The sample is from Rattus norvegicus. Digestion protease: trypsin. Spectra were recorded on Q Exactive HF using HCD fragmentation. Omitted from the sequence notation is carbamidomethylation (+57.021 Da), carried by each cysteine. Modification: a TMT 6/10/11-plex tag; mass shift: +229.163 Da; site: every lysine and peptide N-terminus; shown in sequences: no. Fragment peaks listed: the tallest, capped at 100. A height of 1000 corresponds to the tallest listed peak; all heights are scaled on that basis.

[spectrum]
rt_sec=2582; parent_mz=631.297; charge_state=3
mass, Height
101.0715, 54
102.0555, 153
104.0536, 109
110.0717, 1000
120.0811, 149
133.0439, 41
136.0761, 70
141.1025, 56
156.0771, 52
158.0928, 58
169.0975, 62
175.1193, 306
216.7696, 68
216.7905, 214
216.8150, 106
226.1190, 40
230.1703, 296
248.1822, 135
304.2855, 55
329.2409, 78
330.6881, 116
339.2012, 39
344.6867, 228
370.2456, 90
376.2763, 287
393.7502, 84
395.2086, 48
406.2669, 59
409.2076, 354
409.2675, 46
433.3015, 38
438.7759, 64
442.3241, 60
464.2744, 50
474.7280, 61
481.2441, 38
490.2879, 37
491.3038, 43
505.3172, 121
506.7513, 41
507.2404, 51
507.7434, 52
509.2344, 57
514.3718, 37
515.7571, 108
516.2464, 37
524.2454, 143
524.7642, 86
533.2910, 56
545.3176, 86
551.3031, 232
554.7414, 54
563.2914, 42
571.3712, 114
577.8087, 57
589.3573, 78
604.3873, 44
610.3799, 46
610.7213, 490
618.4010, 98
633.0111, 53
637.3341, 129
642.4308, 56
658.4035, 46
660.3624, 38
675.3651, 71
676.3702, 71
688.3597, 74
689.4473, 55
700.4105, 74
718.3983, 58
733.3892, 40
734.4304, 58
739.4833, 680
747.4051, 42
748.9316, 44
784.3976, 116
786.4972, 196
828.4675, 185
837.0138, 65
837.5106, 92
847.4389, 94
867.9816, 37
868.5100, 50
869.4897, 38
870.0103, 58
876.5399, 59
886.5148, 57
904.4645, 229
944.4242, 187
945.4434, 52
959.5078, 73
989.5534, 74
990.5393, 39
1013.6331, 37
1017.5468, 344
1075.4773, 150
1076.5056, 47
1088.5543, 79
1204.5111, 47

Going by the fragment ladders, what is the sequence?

The precursor has m/z 631.297 and charge 3+, which gives a neutral mass of 1890.869 Da.

y series | from C-terminus | start H2O + H+ (19.018):
y1 175.1193: +156.1015 = R
y? 524.2454: +349.1261 = a gap, perhaps W + Y
y? 637.3341: +113.0887 = L/I
y? 784.3976: +147.0635 = F
y? 944.4242: +160.0266 = C(+57.02)
y? 1075.4773: +131.0531 = M
y? 1204.5111: +129.0338 = E
Last y -> MH+ (whole peptide): 687.37 = a gap, not read here

The b series goes from the N-terminus, and its starting value is a proton (1.007):
b2 464.2744: +463.2671 = a gap, perhaps A + Y, or F + S, or H + P, after taking off the terminal +229.16
b3 551.3031: +87.0287 = S
b4 688.3597: +137.0566 = H

These singly charged ions give only part of the sequence: [gap 463.2671]SHEMCFL[gap 349.1261]R. Any L could be I.

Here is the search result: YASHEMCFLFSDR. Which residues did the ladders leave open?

Gap 463.2671 -> (+229.16)-YA (463.263)
Gap 349.1261 -> FSD (349.127)
Whole peptide: calculated 1890.860 Da, measured 1890.869.

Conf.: confident
Fragment assignments:
| m/z | ion |
|---|---|
| 102.0555 | E immonium |
| 104.0536 | M immonium |
| 110.0717 | H immonium |
| 120.0811 | F immonium |
| 133.0439 | C(cam) immonium |
| 136.0761 | Y immonium |
| 158.0928 | y1-NH3 |
| 175.1193 | y1 |
| 230.1703 | tag ion |
| 344.6867 | b4 2+ |
| 409.2076 | b5 2+ |
| 464.2744 | b2 |
| 474.7280 | b6 2+ |
| 524.2454 | y4 |
| 533.2910 | b3-H2O |
| 551.3031 | b3 |
| 554.7414 | b7 2+ |
| 637.3341 | y5 |
| 688.3597 | b4 |
| 784.3976 | y6 |
| 944.4242 | y7 |
| 1075.4773 | y8 |
| 1204.5111 | y9 |